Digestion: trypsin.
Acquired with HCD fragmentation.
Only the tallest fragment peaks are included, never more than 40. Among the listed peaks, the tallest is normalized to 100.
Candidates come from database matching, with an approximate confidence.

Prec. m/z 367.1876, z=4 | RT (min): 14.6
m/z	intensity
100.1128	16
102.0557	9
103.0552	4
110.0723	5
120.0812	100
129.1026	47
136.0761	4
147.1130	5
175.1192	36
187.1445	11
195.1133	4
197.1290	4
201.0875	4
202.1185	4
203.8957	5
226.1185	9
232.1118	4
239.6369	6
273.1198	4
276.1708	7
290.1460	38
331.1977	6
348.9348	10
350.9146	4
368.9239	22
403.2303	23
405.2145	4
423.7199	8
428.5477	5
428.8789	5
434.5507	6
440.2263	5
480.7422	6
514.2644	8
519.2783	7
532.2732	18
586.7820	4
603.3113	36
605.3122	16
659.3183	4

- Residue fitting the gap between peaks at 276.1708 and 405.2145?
  The residue matching the gap of 129.0437 is glutamate (E), residue mass 129.0426.

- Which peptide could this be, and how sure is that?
  FKETNDKAELDR - 99%

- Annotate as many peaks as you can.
  102.0557 immonium E, 120.0812 immonium F, 175.1192 y1, 201.0875 internal-AE, 202.1185 y3++, 273.1198 y2-NH3, 276.1708 b2, 290.1460 y2, 403.2303 y3, 405.2145 b3, 423.7199 y7++, 440.2263 y11+++, 480.7422 y8++, 514.2644 y4-H2O, 532.2732 y4, 586.7820 y10-H2O++, 603.3113 y5

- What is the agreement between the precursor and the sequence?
  The calculated m/z comes out at 367.1875, for an error of +0.3 ppm.

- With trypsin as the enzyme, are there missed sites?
  2 missed: after K2 and K7.